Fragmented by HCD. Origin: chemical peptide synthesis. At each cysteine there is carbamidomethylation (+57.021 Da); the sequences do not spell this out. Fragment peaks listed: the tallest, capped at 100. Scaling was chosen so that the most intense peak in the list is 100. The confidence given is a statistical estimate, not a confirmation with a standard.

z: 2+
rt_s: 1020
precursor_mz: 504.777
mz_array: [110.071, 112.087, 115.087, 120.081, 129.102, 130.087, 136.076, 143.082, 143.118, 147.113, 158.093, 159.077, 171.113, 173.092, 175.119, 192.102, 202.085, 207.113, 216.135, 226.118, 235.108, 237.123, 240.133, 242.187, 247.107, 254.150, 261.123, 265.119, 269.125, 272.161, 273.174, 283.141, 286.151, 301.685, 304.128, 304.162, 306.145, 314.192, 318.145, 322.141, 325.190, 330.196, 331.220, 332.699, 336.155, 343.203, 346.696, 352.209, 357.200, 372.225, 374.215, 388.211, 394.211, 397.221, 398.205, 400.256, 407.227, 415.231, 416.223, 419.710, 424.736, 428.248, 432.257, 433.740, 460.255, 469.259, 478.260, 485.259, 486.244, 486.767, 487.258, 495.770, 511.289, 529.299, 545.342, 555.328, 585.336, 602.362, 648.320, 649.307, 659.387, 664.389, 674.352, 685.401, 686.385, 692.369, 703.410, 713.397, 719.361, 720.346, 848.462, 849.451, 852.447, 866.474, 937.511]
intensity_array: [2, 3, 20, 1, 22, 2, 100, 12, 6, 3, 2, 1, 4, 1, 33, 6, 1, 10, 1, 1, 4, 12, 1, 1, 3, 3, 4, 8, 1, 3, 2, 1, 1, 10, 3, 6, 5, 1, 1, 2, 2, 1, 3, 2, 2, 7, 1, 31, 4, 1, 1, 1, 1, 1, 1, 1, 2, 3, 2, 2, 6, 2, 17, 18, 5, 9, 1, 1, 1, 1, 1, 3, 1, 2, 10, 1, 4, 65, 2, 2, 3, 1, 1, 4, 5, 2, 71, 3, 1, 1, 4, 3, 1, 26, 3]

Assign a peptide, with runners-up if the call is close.
AAYTGLKER
Estimated confidence: secure
Could also be: none in contention

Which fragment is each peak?
112.087 -> R-NH3 immonium | 115.087 -> a2 | 136.076 -> Y immonium | 143.082 -> b2 | 143.118 -> internal-GL-CO | 158.093 -> y1-NH3 | 159.077 -> internal-TG | 171.113 -> internal-GL | 175.119 -> y1 | 207.113 -> internal-AY-CO | 235.108 -> internal-AY | 237.123 -> internal-YT-CO | 242.187 -> internal-LK | 247.107 -> internal-YT-H2O | 254.150 -> internal-TGL-H2O | 265.119 -> internal-YT | 272.161 -> internal-TGL | 273.174 -> y4^2+ | 286.151 -> y2-H2O | 301.685 -> y5^2+ | 304.128 -> internal-YTG-H2O | 304.162 -> y2 | 306.145 -> b3 | 318.145 -> internal-AYT-H2O | 322.141 -> internal-YTG | 336.155 -> internal-AYT | 343.203 -> y6-H2O^2+ | 352.209 -> y6^2+ | 400.256 -> internal-TGLK | 415.231 -> y3-NH3 | 424.736 -> y7-H2O^2+ | 428.248 -> internal-GLKE | 432.257 -> y3 | 433.740 -> y7^2+ | 460.255 -> y8-H2O^2+ | 469.259 -> y8^2+ | 495.770 -> prec-H2O^2+ | 545.342 -> y4 | 585.336 -> y5-NH3 | 602.362 -> y5 | 685.401 -> y6-H2O | 686.385 -> y6-NH3 | 703.410 -> y6 | 848.462 -> y7-H2O | 849.451 -> y7-NH3 | 866.474 -> y7 | 937.511 -> y8